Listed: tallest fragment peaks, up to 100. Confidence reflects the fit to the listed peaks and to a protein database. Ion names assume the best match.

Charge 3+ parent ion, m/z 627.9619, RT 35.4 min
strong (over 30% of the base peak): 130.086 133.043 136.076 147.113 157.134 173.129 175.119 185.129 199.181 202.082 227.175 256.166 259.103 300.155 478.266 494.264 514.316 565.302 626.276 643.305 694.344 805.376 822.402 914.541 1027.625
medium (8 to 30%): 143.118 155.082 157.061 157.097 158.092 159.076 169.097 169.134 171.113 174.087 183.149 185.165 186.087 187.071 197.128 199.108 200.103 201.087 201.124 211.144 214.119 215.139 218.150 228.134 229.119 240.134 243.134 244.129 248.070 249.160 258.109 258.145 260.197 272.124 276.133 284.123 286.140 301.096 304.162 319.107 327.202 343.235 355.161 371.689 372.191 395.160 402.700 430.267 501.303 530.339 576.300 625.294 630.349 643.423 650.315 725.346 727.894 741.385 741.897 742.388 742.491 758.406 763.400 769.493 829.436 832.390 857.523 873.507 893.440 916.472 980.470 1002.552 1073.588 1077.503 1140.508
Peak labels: y1 +K (147.113); y2 +L (260.197); y4 +SM(ox) (494.264); y5 +A (565.302); y6 +E (694.344); y7 +Q (822.402); y8 +A (893.440); y9 +S (980.470); y10 +C(cam) (1140.508); b2 +NS (202.082); b3 +G (259.103); b4 +L (372.191); b7 +DGV (643.305); y1-17 (130.086); y3-64 (343.235); y4-64 (430.267); y5-64 (501.303); y6-64 (630.349); y7-64 (758.406); y7-17 (805.376); y7-18^2+ (402.700); y9-64 (916.472); y16-17^2+ (832.390); b4-17 (355.161); b7-18 (625.294); b7-17 (626.276); b8-17 (725.346); a2 (174.087); internal-SGL-18 (240.134); internal-GVV (256.166); internal-SGL (258.145); internal-DGV (272.124); internal-GLD (286.140); internal-C(cam)SA-18 (301.096); internal-C(cam)SA (319.107); C(cam) immonium (133.043)
Putative peptide: NSGLDGVVC(cam)SAQEASM(ox)LK (0.99)
PTMs: carbamidomethylation on C9 and oxidation on M16 | Monoisotopic mass: 1880.8608 Da | Intensity explained: 38% | Cleavages seen: 13 of 17 | Source protein: Orotidine 5'-phosphate decarboxylase (pyrF, B6EIY4) | Neutral mass: 1880.864 Da | Order not shown by the fragments: N1-S2, D5-V7, S15-M16

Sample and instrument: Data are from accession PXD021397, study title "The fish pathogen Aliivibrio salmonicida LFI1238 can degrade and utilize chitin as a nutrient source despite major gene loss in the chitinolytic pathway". The origin of the sample is Aliivibrio salmonicida LFI1238. The sample: strain: LFI1238; medium: minimal medium with 1% beta-chitin as sole carbon source; time: mid-exponential phase. The digest was prepared with trypsin. Spectra were acquired by HCD fragmentation; the instrument was Q Exactive.